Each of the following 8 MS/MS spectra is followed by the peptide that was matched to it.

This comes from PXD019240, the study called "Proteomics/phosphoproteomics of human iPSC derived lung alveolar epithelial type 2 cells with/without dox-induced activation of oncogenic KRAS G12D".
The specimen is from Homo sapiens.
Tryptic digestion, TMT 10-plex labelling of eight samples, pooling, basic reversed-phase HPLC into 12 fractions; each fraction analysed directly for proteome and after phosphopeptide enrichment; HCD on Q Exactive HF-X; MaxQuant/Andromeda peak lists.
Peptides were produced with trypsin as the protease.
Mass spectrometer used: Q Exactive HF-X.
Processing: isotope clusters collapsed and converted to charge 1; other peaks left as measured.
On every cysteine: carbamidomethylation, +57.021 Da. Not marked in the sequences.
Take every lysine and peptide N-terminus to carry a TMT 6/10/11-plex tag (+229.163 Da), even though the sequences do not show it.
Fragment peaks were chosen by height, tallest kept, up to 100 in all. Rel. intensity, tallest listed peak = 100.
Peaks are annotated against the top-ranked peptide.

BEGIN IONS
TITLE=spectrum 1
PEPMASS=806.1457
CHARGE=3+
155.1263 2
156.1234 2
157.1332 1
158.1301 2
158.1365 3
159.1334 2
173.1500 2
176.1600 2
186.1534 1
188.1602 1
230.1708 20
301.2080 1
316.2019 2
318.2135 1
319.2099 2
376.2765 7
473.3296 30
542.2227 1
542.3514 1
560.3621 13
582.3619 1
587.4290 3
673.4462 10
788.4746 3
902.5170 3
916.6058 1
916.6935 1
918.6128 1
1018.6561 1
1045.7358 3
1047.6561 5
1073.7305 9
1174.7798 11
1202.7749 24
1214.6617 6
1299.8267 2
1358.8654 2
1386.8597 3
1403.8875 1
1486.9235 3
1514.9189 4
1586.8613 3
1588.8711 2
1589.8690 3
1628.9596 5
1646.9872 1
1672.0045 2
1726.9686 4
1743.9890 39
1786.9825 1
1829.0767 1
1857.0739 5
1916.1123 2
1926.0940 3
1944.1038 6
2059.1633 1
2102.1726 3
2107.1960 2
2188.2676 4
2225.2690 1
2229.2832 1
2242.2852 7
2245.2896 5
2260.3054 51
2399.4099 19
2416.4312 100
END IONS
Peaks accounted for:
2416.4312	prec
1743.9890	b9
473.3296	y2
1202.7749	b4
230.1708	cleaved tag
560.3621	y3
1174.7798	a4
673.4462	y4
1073.7305	b3
376.2765	y1
1944.1038	b11
1214.6617	y9
1628.9596	b8
1857.0739	b10
1514.9189	b7
1726.9686	b9-NH3
1045.7358	a3
1486.9235	a7
788.4746	y5
1926.0940	b11-H2O
1386.8597	b6
587.4290	b1
902.5170	y6
1299.8267	b5
1358.8654	a6
1916.1123	a11
916.6935	a2
542.3514	y3-H2O
542.2227	PSQND internal
1829.0767	a10
Sequence: KKEEPSQNDISPK, probability 0.99
Bonds covered: 11 of 12; Source protein: Nucleolar RNA helicase 2 (DDX21, Q9NR30)

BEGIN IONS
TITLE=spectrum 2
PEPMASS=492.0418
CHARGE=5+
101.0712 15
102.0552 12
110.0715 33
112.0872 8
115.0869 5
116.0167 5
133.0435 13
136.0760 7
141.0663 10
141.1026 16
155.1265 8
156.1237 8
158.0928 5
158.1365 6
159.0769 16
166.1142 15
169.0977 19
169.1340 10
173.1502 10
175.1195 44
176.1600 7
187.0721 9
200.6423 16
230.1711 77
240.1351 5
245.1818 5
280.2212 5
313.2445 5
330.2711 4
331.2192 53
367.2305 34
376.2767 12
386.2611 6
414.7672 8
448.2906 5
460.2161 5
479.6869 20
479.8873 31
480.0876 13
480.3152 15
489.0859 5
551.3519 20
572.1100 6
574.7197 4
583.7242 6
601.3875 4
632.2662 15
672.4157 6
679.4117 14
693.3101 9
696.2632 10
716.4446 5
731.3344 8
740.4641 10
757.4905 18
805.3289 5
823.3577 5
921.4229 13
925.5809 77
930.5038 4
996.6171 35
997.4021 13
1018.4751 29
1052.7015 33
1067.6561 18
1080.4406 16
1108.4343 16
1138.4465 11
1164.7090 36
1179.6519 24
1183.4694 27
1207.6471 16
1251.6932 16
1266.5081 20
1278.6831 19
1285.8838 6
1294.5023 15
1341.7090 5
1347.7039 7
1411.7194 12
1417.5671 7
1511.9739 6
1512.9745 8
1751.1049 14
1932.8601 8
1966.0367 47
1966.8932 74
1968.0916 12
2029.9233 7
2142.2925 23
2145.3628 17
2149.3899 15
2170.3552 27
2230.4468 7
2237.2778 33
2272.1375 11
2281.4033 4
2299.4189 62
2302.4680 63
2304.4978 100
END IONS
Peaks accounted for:
230.1711	cleaved tag
331.2192	b1
175.1195	y1
110.0715	imm(H)
1018.4751	y8
1179.6519	a8
1278.6831	b9
1207.6471	b8
166.1142	y2++
921.4229	y7
133.0435	imm(C(cam))
102.0552	imm(E)
693.3101	y5
112.0872	imm(R-NH3)
136.0760	imm(Y)
158.0928	y1-NH3
805.3289	y6-NH3
930.5038	b6-NH3
Sequence: TPPHERPYACPVESCDRR, probability 0.90
Bonds covered: 8 of 17; Source protein: Early growth response protein 1 (EGR1, P18146)

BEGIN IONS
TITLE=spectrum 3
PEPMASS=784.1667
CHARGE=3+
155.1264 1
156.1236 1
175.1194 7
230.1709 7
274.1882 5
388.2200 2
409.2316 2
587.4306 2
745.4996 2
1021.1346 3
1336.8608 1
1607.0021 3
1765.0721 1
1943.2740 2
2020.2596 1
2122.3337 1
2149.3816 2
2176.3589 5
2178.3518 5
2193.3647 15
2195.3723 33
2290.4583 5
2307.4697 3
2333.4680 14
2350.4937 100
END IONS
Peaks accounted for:
2350.4937	prec
230.1709	cleaved tag
175.1194	y1
745.4996	b3
409.2316	y3
587.4306	b1
1336.8608	y8
Sequence: KSAPATGGVKKPHR, probability 0.90
Bonds covered: 5 of 13

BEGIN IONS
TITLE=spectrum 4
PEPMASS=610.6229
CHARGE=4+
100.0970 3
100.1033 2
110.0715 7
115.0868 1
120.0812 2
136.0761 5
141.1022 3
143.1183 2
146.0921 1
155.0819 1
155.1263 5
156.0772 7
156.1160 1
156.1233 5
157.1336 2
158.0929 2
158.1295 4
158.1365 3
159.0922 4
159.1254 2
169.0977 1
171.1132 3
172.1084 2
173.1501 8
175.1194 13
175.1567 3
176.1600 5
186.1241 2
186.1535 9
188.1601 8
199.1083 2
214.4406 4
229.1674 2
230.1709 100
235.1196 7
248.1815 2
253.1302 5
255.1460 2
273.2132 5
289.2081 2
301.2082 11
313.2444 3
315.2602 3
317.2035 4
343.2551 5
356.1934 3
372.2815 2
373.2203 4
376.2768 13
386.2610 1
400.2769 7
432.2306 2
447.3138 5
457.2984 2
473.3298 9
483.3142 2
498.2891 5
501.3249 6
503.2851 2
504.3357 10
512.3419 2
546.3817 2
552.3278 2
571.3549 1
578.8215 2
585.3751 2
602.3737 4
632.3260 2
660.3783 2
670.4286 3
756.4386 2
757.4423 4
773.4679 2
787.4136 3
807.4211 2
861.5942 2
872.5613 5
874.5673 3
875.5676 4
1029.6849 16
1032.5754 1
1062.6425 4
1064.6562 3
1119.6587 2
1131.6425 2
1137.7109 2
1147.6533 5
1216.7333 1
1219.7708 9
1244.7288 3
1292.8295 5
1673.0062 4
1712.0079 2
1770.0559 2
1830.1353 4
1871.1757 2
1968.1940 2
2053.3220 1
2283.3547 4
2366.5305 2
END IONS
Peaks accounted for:
230.1709	cleaved tag
175.1194	y1
1292.8295	y10
1147.6533	b6
317.2035	b1
159.0922	imm(W)
373.2203	y3
356.1934	y3-NH3
670.4286	y6
158.0929	y1-NH3
1770.0559	b10
1968.1940	b12
289.2081	a1
1119.6587	a6
503.2851	b2
632.3260	b3
571.3549	y5
Sequence: SWEGTKPPAKVVVPTR, probability 0.90
Bonds covered: 9 of 15; Source protein: Breast cancer anti-estrogen resistance protein 1 (BCAR1, P56945)

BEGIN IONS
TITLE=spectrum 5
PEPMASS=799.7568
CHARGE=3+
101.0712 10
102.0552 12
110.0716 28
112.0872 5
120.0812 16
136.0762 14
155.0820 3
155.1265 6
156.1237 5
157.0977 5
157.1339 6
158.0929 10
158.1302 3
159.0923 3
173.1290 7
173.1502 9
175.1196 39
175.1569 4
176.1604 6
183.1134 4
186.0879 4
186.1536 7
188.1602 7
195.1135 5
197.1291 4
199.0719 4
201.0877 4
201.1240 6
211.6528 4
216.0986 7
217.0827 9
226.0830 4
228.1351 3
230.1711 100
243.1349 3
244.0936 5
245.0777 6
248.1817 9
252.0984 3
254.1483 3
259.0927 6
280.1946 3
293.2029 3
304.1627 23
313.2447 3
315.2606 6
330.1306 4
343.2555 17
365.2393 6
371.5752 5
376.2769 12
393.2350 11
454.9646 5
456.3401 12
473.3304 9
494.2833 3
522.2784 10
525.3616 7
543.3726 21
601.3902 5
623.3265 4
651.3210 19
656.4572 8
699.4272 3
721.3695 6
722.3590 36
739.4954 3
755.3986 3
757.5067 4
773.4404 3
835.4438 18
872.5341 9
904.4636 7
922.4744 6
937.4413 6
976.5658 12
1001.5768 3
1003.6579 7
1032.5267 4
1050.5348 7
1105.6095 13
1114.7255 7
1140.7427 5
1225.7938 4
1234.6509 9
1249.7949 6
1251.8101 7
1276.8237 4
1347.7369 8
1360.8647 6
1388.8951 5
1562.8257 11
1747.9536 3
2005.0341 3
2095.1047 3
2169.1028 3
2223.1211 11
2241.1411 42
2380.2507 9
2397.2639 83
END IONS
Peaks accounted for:
230.1711	cleaved tag
2397.2639	prec
175.1196	y1
722.3590	b4
304.1627	y2
651.3210	b3
835.4438	b5
136.0762	imm(Y)
1105.6095	y7
102.0552	imm(E)
976.5658	y6
393.2350	b1
1562.8257	y11
101.0712	imm(Q)
522.2784	b2
158.0929	y1-NH3
1234.6509	y8
1347.7369	y9
904.4636	b6-H2O
1050.5348	b7
365.2393	a1
922.4744	b6
112.0872	imm(R-NH3)
623.3265	a3
1032.5267	b7-H2O
330.1306	EEA internal
494.2833	a2
2005.0341	y15
773.4404	y4-NH3
Sequence: YEEALSQLEESVKEER, probability 0.99
Bonds covered: 12 of 15; Source protein: ATP-dependent RNA helicase DDX51 (DDX51, Q8N8A6)

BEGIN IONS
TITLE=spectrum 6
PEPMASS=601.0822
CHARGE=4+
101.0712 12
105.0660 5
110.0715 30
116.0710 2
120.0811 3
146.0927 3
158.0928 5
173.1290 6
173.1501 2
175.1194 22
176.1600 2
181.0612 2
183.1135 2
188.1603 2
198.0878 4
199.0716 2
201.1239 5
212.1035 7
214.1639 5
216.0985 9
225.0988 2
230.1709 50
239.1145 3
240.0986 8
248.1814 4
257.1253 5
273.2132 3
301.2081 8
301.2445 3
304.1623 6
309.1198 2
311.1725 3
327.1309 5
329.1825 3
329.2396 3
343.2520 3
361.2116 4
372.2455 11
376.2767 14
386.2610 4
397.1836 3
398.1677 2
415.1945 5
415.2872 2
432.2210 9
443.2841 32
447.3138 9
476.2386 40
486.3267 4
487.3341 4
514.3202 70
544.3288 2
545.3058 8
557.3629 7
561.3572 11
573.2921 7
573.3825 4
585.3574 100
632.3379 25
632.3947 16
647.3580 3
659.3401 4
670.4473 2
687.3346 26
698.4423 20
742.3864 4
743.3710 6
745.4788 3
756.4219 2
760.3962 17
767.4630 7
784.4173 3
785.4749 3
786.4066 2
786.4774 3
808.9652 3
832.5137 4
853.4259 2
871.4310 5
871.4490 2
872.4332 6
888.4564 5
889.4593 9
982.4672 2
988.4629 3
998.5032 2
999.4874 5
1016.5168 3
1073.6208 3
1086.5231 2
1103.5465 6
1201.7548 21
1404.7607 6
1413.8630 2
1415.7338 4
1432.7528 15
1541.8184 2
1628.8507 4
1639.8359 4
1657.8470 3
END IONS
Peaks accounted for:
230.1709	cleaved tag
476.2386	b2
110.0715	imm(H)
687.3346	b4
632.3947	y4
1432.7528	b9
376.2767	y1
561.3572	y3
447.3138	y2
573.2921	b3
1404.7607	a9
257.1253	ANA internal
327.1309	DPN internal
659.3401	a4
832.5137	y6
361.2116	b1
1415.7338	b9-NH3
988.4629	b7
745.4788	y5
647.3580	SDSK internal
311.1725	PNV internal
544.3288	y3-NH3
1413.8630	y9
786.4066	b5
Sequence: MDPNVSDSKHSIANAK, probability 0.99
Bonds covered: 13 of 15; Source protein: Probable JmjC domain-containing histone demethylation protein 2C (JMJD1C, Q15652)

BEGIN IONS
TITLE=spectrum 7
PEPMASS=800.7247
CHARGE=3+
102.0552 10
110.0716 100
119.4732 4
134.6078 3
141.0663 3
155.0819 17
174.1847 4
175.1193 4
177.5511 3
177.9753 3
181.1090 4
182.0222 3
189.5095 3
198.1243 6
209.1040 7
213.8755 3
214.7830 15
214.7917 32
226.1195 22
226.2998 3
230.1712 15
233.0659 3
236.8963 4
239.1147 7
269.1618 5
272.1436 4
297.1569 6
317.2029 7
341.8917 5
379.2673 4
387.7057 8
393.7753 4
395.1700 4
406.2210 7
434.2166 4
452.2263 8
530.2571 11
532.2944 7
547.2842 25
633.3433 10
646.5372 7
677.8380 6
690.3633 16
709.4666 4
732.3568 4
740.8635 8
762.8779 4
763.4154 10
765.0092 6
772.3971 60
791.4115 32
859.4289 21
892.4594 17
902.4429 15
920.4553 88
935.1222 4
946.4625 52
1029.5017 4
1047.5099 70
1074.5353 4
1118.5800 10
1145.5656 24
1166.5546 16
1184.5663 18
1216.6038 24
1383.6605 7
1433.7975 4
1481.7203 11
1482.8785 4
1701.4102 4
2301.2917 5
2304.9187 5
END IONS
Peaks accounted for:
110.0716	imm(H)
920.4553	b7
1047.5099	y10
772.3971	y7
946.4625	y9
791.4115	b6
547.2842	y5
1216.6038	b11
1145.5656	b10
226.1195	PQ internal
859.4289	y8
1184.5663	y11
155.0819	PG internal
892.4594	a7
690.3633	b5
1166.5546	y11-H2O
230.1712	cleaved tag
902.4429	b7-H2O
530.2571	y5-NH3
633.3433	b4
102.0552	imm(E)
763.4154	a6
740.8635	y15++
239.1147	HT internal
532.2944	b3
209.1040	AH internal
1383.6605	y14
317.2029	b1
297.1569	PGAA internal
198.1243	PQ-CO internal
175.1193	y1
181.1090	AH-CO internal
1029.5017	y10-H2O
1074.5353	b9
434.2166	PGAAH internal
Sequence: SSQTGTEPGAAHTSSPQPSTSR, probability 0.99
Bonds covered: 16 of 21; Source protein: Activating molecule in BECN1-regulated autophagy protein 1 (AMBRA1, Q9C0C7)

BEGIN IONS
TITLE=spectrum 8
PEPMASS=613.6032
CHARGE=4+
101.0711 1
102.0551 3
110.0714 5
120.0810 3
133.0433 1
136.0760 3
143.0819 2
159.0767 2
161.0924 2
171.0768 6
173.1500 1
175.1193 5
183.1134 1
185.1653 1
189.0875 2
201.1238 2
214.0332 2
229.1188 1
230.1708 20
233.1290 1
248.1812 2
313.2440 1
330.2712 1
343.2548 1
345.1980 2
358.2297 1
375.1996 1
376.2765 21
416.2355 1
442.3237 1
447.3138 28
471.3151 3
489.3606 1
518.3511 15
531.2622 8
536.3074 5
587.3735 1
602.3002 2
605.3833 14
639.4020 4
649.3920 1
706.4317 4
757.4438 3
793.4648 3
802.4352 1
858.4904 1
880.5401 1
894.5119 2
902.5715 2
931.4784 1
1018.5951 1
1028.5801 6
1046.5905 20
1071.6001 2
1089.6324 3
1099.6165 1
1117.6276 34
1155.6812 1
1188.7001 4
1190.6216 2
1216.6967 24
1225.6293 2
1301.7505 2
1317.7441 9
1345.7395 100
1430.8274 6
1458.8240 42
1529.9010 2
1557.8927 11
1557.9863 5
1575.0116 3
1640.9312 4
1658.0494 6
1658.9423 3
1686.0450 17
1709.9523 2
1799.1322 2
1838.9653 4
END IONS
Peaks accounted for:
1345.7395	b9
1458.8240	b10
1117.6276	b7
447.3138	y2
1216.6967	b8
376.2765	y1
230.1708	cleaved tag
1046.5905	b6
518.3511	y3
605.3833	y4
1557.8927	b11
1317.7441	y11-NH3
531.2622	b3
1430.8274	a10
1028.5801	b6-H2O
171.0768	TS-H2O internal
706.4317	y5
1188.7001	a8
1640.9312	b12-H2O
102.0551	imm(E)
1089.6324	y9-NH3
793.4648	y6
1658.9423	b12
189.0875	TS internal
894.5119	y7
201.1238	VT internal
345.1980	b1
161.0924	TS-CO internal
143.0819	AA internal
1529.9010	a11
159.0767	AS internal
602.3002	b4
1018.5951	y16++
1099.6165	b7-H2O
229.1188	VE internal
416.2355	b2
183.1134	VT-H2O internal
587.3735	y4-H2O
Sequence: DADASKAVEIVTSTSAAK, probability 0.99
Bonds covered: 16 of 17; Source protein: Zinc finger protein 638 (ZNF638, Q14966)